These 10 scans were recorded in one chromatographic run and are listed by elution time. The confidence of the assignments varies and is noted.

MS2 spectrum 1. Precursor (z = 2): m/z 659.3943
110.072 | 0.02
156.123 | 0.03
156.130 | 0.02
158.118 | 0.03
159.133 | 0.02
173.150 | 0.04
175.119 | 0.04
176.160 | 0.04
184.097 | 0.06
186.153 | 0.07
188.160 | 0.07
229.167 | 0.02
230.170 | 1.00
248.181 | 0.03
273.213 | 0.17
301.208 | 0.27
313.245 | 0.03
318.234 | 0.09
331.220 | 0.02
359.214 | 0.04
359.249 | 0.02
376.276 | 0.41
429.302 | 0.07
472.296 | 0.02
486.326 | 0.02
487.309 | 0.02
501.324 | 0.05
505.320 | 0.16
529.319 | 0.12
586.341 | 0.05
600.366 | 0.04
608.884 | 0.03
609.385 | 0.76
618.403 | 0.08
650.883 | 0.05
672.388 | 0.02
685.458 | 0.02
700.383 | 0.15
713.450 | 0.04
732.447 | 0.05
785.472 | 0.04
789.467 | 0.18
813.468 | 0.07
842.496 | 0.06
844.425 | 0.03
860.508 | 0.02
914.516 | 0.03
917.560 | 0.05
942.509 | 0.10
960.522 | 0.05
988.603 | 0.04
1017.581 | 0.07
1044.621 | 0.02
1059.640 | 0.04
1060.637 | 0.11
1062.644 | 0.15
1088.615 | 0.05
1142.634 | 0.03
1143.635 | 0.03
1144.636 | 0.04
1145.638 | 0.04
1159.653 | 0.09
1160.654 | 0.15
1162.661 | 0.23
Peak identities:
m/z 376.276: y1 +K[TMT6plex]
m/z 505.320: y2 +E
m/z 618.403: y3 +L
m/z 732.447: y4 +N
m/z 789.467: y5 +G
m/z 1017.581: y6 +K[Succinyl]
m/z 301.208: b1 +[TMT6plex]-A
m/z 529.319: b2 +K[Succinyl]
m/z 586.341: b3 +G
m/z 700.383: b4 +N
m/z 813.468: b5 +L
m/z 942.509: b6 +E
m/z 359.249: y1-NH3
m/z 487.309: y2-H2O
m/z 273.213: a1
m/z 501.324: a2
m/z 672.388: a4
m/z 785.472: a5
m/z 914.516: a6
m/z 650.883: parent-NH3 2+
m/z 230.170: cleaved tag
Plausible peptides: {"[TMT6plex]-AK[Succinyl]GNLEK[TMT6plex]": "90%"}
Residues the ladder does not order: none

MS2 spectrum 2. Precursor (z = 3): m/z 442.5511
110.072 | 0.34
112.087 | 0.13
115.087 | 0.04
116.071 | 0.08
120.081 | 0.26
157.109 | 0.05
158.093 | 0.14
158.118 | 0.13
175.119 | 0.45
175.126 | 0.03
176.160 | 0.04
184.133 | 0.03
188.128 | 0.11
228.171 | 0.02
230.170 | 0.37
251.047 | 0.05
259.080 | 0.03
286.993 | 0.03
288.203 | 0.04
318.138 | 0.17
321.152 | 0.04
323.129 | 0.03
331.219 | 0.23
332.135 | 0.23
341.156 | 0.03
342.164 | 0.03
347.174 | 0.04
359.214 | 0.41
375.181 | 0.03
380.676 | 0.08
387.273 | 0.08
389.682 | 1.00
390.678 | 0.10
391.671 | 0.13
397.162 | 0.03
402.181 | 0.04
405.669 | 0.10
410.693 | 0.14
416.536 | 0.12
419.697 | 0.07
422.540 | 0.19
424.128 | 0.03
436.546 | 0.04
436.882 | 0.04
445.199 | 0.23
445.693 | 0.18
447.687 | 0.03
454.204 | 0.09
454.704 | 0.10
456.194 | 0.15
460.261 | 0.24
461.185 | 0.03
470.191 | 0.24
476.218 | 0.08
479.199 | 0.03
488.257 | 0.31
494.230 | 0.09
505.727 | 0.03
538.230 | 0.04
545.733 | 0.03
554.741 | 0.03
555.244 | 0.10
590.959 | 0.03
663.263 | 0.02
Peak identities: no assignments
Plausible peptides: not identified

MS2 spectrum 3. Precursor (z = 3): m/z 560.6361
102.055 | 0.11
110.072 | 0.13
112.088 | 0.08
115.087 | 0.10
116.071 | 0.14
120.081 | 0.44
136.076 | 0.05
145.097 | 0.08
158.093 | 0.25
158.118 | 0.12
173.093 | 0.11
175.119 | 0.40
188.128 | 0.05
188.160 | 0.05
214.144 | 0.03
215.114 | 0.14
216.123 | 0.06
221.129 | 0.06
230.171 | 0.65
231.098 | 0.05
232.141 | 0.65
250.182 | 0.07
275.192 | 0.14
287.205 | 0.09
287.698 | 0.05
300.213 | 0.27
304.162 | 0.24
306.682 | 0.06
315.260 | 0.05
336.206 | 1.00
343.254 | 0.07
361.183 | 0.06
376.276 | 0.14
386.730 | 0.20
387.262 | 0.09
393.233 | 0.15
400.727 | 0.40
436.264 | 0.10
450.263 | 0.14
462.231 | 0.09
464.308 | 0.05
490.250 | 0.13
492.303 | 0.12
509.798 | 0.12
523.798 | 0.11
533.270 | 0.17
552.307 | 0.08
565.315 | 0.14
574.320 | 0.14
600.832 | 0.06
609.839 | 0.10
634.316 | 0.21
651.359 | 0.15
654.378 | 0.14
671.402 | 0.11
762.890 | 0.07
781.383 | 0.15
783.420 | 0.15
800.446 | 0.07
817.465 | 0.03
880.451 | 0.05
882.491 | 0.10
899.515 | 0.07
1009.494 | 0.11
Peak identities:
m/z 175.119: y1 +R
m/z 232.141: y2 +G
m/z 361.183: y3 +E
m/z 462.231: y4 +T
m/z 533.270: y5 +A
m/z 634.316: y6 +T
m/z 781.383: y7 +F
m/z 880.451: y8 +V
m/z 1009.494: y9 +E
m/z 343.254: b1 +[TMT6plex]-L
m/z 250.182: b2 2+ +R
m/z 671.402: b4 +GD
m/z 336.206: b4 2+
m/z 800.446: b5 +E
m/z 400.727: b5 2+
m/z 899.515: b6 +V
m/z 450.263: b6 2+
m/z 523.798: b7 2+ +F
m/z 574.320: b8 2+ +T
m/z 609.839: b9 2+ +A
m/z 158.093: y1-NH3
m/z 215.114: y2-NH3
m/z 654.378: b4-NH3
m/z 783.420: b5-NH3
m/z 882.491: b6-NH3
m/z 565.315: b8-H2O 2+
m/z 600.832: b9-H2O 2+
m/z 651.359: b10-H2O 2+
m/z 315.260: a1
m/z 145.097: TA-CO internal
m/z 173.093: TA internal
m/z 231.098: TE internal
m/z 102.055: Imm-E
m/z 112.088: Imm-R-NH3
m/z 120.081: Imm-F
m/z 230.171: cleaved tag
Plausible peptides: {"[TMT6plex]-LRGDEVFTATEGR": "99%"}
Residues the ladder does not order: G3-D4

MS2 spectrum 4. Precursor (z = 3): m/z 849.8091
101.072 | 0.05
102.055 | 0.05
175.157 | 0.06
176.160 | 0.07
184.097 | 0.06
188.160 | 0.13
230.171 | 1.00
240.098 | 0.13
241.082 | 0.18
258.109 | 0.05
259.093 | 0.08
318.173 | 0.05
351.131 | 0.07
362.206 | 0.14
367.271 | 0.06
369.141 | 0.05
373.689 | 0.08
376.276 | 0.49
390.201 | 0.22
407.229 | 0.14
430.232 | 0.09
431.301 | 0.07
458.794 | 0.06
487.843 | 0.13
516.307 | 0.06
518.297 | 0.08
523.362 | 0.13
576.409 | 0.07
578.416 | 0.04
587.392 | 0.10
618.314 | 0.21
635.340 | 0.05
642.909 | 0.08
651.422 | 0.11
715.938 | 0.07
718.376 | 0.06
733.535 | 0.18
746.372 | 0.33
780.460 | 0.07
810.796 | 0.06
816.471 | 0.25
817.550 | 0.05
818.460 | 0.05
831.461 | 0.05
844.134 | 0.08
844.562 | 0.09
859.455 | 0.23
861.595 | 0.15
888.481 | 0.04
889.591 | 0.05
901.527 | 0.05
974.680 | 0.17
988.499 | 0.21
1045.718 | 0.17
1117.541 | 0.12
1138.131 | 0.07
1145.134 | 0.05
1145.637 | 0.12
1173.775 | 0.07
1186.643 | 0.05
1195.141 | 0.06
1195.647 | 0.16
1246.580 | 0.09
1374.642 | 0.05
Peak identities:
m/z 376.276: y1 +K[TMT6plex]
m/z 733.535: y2 +K[TMT6plex]
m/z 367.271: y2 2+
m/z 861.595: y3 +Q
m/z 431.301: y3 2+
m/z 974.680: y4 +L
m/z 487.843: y4 2+
m/z 1045.718: y5 +A
m/z 523.362: y5 2+
m/z 1173.775: y6 +Q
m/z 587.392: y6 2+
m/z 651.422: y7 2+ +Q
m/z 715.938: y8 2+ +E
m/z 780.460: y9 2+ +E
m/z 901.527: y11 2+ +LE
m/z 390.201: b1 +[TMT6plex]-C[Carbamidomethyl]
m/z 618.314: b2 +K[Succinyl]
m/z 746.372: b3 +Q
m/z 373.689: b3 2+
m/z 859.455: b4 +L
m/z 430.232: b4 2+
m/z 988.499: b5 +E
m/z 1117.541: b6 +E
m/z 1246.580: b7 +E
m/z 1374.642: b8 +Q
m/z 844.562: y3-NH3
m/z 642.909: y7-NH3 2+
m/z 362.206: a1
m/z 718.376: a3
m/z 831.461: a4
m/z 844.134: parent-NH3 3+
m/z 240.098: EQ-H2O internal
m/z 241.082: EE-H2O internal
m/z 258.109: EQ internal
m/z 259.093: EE internal
m/z 101.072: Imm-Q
m/z 102.055: Imm-E
m/z 230.171: cleaved tag
Plausible peptides: {"[TMT6plex]-C[Carbamidomethyl]K[Succinyl]QLEEEQQALQK[TMT6plex]K[TMT6plex]": "90%"}
Residues the ladder does not order: none

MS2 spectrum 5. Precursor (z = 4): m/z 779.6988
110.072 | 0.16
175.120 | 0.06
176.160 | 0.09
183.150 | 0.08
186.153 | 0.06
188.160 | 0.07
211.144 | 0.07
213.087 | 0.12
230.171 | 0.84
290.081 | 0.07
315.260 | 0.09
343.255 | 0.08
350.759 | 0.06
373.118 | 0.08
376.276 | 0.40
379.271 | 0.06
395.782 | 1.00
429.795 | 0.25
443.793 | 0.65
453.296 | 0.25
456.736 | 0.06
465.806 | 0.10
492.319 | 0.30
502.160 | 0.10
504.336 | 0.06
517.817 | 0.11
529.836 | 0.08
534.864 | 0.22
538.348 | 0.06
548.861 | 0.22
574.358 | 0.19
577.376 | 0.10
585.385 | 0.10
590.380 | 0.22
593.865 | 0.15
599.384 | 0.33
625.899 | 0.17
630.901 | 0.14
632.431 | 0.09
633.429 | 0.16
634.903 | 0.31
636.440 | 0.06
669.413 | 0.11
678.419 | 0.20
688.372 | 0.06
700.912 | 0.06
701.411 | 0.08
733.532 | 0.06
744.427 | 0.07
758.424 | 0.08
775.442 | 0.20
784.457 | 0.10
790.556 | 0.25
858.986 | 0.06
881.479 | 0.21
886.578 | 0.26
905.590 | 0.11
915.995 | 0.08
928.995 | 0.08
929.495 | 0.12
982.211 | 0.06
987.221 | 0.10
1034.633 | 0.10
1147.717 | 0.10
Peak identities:
m/z 376.276: y1 +K[TMT6plex]
m/z 733.532: y2 +K[TMT6plex]
m/z 744.427: y9 2+
m/z 915.995: y12 2+ +DDL
m/z 465.806: b4 2+
m/z 529.836: b5 2+ +Q
m/z 593.865: b6 2+ +Q
m/z 700.912: b8 2+ +VD
m/z 758.424: b9 2+ +D
m/z 775.442: parent-NH3 4+
m/z 230.171: cleaved tag
m/z 701.411: b8 2+ 13C
Plausible peptides: {"[TMT6plex]-TK[TMT6plex]LEQQVDDLEGS[Dehydrated]LEQEK[TMT6plex]K[TMT6plex]": "15%", "[TMT6plex]-TK[TMT6plex]LEQQVDDLE[Dehydrated]GSLEQEK[TMT6plex]K[TMT6plex]": "10%", "[TMT6plex]-TK[TMT6plex]LEQQVDDLEGSLE[Dehydrated]QEK[TMT6plex]K[TMT6plex]": "10%", "[TMT6plex]-TK[TMT6plex]LEQQVDDLEGSLEQE[Dehydrated]K[TMT6plex]K[TMT6plex]": "10%"}

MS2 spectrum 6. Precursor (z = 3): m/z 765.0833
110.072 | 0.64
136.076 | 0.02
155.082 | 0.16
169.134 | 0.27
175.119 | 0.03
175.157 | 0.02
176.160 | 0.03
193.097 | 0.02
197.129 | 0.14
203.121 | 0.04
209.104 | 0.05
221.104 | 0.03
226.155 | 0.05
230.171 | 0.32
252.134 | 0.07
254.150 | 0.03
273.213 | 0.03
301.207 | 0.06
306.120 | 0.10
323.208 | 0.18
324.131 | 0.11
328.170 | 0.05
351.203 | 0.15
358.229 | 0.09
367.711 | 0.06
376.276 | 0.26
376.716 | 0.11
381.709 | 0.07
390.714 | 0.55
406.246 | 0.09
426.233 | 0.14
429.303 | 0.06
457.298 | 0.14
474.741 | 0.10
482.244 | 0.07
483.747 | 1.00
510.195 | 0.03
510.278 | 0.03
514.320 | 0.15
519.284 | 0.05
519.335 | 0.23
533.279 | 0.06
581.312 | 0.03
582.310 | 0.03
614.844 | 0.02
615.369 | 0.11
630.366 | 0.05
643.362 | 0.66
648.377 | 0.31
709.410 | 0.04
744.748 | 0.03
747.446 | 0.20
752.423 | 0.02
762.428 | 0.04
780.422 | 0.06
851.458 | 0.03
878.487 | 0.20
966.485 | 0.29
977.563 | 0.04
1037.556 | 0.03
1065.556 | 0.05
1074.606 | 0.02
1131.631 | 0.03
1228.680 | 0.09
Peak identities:
m/z 376.276: y1 +K[TMT6plex]
m/z 519.335: y2 +E[Methyl]
m/z 648.377: y3 +E
m/z 747.446: y4 +V
m/z 878.487: y5 +M
m/z 977.563: y6 +V
m/z 1074.606: y7 +P
m/z 1131.631: y8 +G
m/z 1228.680: y9 +P
m/z 614.844: y9 2+
m/z 301.207: b1 +[TMT6plex]-A
m/z 358.229: b2 +G
m/z 457.298: b3 +V
m/z 514.320: b4 +G
m/z 643.362: b5 +E
m/z 780.422: b6 +H
m/z 390.714: b6 2+
m/z 851.458: b7 +A
m/z 426.233: b7 2+
m/z 966.485: b8 +D
m/z 483.747: b8 2+
m/z 1065.556: b9 +V
m/z 533.279: b9 2+
m/z 630.366: y3-H2O
m/z 381.709: b6-H2O 2+
m/z 474.741: b8-H2O 2+
m/z 273.213: a1
m/z 429.303: a3
m/z 615.369: a5
m/z 752.423: a6
m/z 1037.556: a9
m/z 155.082: PG internal
m/z 169.134: VP-CO internal
m/z 197.129: VP internal
m/z 209.104: HA internal
m/z 252.134: PGP internal
m/z 254.150: VPG internal
m/z 306.120: GEH-H2O internal
m/z 324.131: GEH internal
m/z 328.170: PVM internal
m/z 351.203: VPGP internal
m/z 482.244: PGPVM internal
m/z 581.312: PGPVMV internal
m/z 110.072: Imm-H
m/z 230.171: cleaved tag
Plausible peptides: {"[TMT6plex]-AGVGEHADVPGPVMVEE[Methyl]K[TMT6plex]": "90%"}
Residues the ladder does not order: none

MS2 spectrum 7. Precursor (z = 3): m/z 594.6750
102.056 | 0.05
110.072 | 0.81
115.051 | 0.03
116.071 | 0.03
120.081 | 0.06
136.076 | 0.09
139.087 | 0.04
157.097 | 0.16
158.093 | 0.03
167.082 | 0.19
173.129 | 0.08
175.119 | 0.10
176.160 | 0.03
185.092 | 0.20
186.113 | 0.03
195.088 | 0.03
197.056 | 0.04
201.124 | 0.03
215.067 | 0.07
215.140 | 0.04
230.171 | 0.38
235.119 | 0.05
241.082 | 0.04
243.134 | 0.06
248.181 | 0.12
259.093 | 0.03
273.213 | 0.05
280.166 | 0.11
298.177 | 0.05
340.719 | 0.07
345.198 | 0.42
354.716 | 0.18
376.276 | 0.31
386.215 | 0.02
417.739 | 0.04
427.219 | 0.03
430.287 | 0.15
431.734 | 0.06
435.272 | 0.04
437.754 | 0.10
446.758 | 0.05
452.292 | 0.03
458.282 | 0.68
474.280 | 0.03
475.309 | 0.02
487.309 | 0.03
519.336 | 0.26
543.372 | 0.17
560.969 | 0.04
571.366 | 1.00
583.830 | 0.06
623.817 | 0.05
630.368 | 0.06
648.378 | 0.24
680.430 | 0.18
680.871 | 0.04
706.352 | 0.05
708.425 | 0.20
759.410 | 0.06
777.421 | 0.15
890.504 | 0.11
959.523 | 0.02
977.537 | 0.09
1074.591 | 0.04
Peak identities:
m/z 376.276: y1 +K[TMT6plex]
m/z 519.336: y2 +E[Methyl]
m/z 648.378: y3 +E
m/z 777.421: y4 +E
m/z 890.504: y5 +L
m/z 977.537: y6 +S
m/z 1074.591: y7 +P
m/z 345.198: b1 +[TMT6plex]-D
m/z 458.282: b2 +L
m/z 571.366: b3 +L
m/z 708.425: b4 +H
m/z 354.716: b4 2+
m/z 446.758: b6 2+ +PS
m/z 630.368: y3-H2O
m/z 759.410: y4-H2O
m/z 959.523: y6-H2O
m/z 437.754: b6-H2O 2+
m/z 430.287: a2
m/z 543.372: a3
m/z 680.430: a4
m/z 157.097: PS-CO internal
m/z 167.082: PS-H2O internal
m/z 173.129: SL-CO internal
m/z 185.092: PS internal
m/z 201.124: SL internal
m/z 215.140: LE-CO internal
m/z 235.119: HP internal
m/z 241.082: EE-H2O internal
m/z 243.134: LE internal
m/z 259.093: EE internal
m/z 280.166: PSL-H2O internal
m/z 298.177: PSL internal
m/z 427.219: PSLE internal
m/z 102.056: Imm-E
m/z 110.072: Imm-H
m/z 230.171: cleaved tag
Plausible peptides: {"[TMT6plex]-DLLHPSLEEE[Methyl]K[TMT6plex]": "80%", "[TMT6plex]-DLLHPSLEE[Methyl]EK[TMT6plex]": "5%"}

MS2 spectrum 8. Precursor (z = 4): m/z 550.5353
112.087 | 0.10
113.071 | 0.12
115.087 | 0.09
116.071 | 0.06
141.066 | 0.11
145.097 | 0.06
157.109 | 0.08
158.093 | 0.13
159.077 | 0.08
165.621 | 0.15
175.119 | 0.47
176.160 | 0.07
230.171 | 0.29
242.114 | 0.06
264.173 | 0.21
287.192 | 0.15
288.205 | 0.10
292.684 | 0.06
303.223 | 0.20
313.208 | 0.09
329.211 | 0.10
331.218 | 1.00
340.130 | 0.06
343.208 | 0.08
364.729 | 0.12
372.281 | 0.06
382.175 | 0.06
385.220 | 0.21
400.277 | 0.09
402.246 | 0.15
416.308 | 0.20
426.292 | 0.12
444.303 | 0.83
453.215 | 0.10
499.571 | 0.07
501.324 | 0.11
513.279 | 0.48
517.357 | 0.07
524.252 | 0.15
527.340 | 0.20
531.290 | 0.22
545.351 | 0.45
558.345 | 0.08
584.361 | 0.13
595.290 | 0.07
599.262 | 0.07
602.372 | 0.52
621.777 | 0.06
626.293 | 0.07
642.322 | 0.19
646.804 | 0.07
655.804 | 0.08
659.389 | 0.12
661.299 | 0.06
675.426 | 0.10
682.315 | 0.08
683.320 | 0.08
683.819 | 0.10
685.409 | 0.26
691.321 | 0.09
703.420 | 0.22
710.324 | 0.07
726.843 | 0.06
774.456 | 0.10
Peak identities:
m/z 175.119: y1 +R
m/z 288.205: y2 +L
m/z 402.246: y3 +N
m/z 531.290: y4 +E
m/z 331.218: b1 +[TMT6plex]-T
m/z 444.303: b2 +L
m/z 545.351: b3 +T
m/z 602.372: b4 +G
m/z 703.420: b5 +T
m/z 774.456: b6 +A
m/z 157.109: y1-H2O
m/z 158.093: y1-NH3
m/z 385.220: y3-NH3
m/z 513.279: y4-H2O
m/z 426.292: b2-H2O
m/z 527.340: b3-H2O
m/z 584.361: b4-H2O
m/z 685.409: b5-H2O
m/z 303.223: a1
m/z 416.308: a2
m/z 517.357: a3
m/z 675.426: a5
m/z 141.066: TG-H2O internal
m/z 159.077: TG internal
m/z 112.087: Imm-R-NH3
m/z 230.171: cleaved tag
Plausible peptides: {"[TMT6plex]-TLTGTAALTVQSQEENLR and a calcium ion in place of two protons (+37.947 Da), position not fixed by the fragments": "90%"}

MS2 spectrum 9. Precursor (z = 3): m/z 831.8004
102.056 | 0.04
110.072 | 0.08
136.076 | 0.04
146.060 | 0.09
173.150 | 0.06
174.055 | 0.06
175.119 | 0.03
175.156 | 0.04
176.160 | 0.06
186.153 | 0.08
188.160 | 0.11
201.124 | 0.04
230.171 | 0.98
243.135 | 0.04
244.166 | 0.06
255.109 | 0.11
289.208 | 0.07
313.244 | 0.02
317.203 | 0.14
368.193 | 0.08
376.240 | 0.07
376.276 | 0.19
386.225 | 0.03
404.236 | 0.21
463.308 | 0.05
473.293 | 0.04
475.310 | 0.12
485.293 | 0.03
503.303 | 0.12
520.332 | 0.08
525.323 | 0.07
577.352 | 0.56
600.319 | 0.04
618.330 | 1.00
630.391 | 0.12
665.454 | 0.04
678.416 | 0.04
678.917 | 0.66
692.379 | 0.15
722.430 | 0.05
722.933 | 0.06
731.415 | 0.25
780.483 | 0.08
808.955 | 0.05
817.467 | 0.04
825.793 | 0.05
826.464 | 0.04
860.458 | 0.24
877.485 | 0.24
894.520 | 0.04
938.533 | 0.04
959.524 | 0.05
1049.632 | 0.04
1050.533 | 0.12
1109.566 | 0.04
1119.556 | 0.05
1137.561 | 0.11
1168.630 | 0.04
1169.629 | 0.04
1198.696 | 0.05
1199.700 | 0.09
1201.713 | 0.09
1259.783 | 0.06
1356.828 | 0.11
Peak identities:
m/z 376.276: y1 +K[TMT6plex]
m/z 463.308: y2 +S
m/z 520.332: y3 +G
m/z 577.352: y4 +G
m/z 692.379: y5 +D
m/z 1049.632: y6 +K[TMT6plex]
m/z 525.323: y6 2+
m/z 1259.783: y8 +PL
m/z 630.391: y8 2+
m/z 1356.828: y9 +P
m/z 678.917: y9 2+
m/z 722.430: y10 2+ +S
m/z 817.467: y11 2+ +W[Trp->Kynurenin]
m/z 938.533: y13 2+ +LE
m/z 317.203: b1 +[TMT6plex]-S
m/z 404.236: b2 +S
m/z 503.303: b3 +V
m/z 618.330: b4 +D
m/z 731.415: b5 +L
m/z 860.458: b6 +E
m/z 1050.533: b7 +W[Trp->Kynurenin]
m/z 1137.561: b8 +S
m/z 808.955: y11-NH3 2+
m/z 386.225: b2-H2O
m/z 485.293: b3-H2O
m/z 600.319: b4-H2O
m/z 1119.556: b8-H2O
m/z 289.208: a1
m/z 376.240: a2
m/z 475.310: a3
m/z 1109.566: a8
m/z 825.793: parent-H2O 3+
m/z 243.135: LE internal
m/z 473.293: K[TMT6plex]D internal
m/z 665.454: PPLK[TMT6plex] internal
m/z 780.483: PPLK[TMT6plex]D internal
m/z 102.056: Imm-E
m/z 230.171: cleaved tag
m/z 722.933: y10 2+ 13C
Plausible peptides: {"[TMT6plex]-SSVDLEW[Trp->Kynurenin]SPPLK[TMT6plex]DGGSK[TMT6plex]": "90%"}
Residues the ladder does not order: P10-L11

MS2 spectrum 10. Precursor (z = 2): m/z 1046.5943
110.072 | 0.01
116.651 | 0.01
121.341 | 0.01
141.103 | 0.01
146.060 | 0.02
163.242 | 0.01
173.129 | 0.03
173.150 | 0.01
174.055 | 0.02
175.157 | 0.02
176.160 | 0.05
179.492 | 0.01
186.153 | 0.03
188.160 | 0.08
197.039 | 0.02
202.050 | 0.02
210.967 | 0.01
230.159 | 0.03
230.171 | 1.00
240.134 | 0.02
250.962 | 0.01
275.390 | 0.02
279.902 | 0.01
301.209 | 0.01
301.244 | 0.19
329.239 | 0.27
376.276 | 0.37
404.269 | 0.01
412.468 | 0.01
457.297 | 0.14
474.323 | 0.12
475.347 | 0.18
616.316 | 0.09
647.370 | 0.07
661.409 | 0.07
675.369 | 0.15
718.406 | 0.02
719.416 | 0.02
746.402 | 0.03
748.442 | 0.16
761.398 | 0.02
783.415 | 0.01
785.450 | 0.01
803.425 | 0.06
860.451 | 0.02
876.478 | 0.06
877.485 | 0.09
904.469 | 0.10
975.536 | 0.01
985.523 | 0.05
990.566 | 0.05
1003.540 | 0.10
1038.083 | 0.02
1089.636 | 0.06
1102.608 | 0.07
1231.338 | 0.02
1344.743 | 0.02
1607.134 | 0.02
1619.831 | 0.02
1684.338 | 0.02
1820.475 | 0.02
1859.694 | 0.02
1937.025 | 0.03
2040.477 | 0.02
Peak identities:
m/z 376.276: y1 +K[TMT6plex]
m/z 475.347: y2 +V
m/z 661.409: y4 +GE
m/z 748.442: y5 +S
m/z 877.485: y6 +E
m/z 990.566: y7 +L
m/z 1089.636: y8 +V
m/z 329.239: b1 +[TMT6plex]-V
m/z 457.297: b2 +Q
m/z 675.369: b3 +W[Dioxidation]
m/z 746.402: b4 +A
m/z 803.425: b5 +G
m/z 904.469: b6 +T
m/z 1003.540: b7 +V
m/z 1102.608: b8 +V
m/z 1344.743: b10 +LE
m/z 860.451: y6-NH3
m/z 985.523: b7-H2O
m/z 301.244: a1
m/z 647.370: a3
m/z 718.406: a4
m/z 876.478: a6
m/z 1038.083: parent-NH3 2+
m/z 230.171: cleaved tag
Plausible peptides: {"[TMT6plex]-VQW[Dioxidation]AGTVVLESGEVK[TMT6plex]": "90%"}
Residues the ladder does not order: G12-E13

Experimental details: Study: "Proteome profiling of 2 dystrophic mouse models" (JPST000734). Material from Mus musculus was analysed. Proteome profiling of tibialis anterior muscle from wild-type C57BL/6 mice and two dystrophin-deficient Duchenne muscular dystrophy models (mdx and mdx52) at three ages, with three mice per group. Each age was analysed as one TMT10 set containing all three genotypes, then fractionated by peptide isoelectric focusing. Conditions of this sample: strain: C57BL/6 background; material: tibialis anterior muscle; health: mixed: healthy and Duchenne muscular dystrophy models; time: 80 weeks of age; multiplexed genotypes: wild type, mdx, mdx52 (3 mice each); fraction: IEF fraction 56. The protease used was trypsin. Setup: Q Exactive, HCD.